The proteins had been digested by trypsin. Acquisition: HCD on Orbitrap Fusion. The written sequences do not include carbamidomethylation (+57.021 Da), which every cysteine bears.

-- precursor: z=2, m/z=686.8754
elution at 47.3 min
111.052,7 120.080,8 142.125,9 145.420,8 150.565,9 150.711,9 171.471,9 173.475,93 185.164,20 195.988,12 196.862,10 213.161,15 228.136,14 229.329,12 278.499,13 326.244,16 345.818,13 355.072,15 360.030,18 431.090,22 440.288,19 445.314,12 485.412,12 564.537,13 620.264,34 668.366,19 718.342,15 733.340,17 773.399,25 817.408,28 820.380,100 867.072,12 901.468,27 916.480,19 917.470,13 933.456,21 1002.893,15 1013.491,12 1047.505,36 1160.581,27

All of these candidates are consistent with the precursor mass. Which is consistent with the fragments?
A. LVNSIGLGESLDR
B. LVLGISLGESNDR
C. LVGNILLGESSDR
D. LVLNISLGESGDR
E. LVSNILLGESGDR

Option D: LVLNISLGESGDR.

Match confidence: confident
Matched peaks: y6 (620.26); y7 (733.34); y8 (820.38); y9 (933.46); y10 (1047.51); y11 (1160.58); b2 (213.16); b3 (326.24); b4 (440.29); a2 (185.16)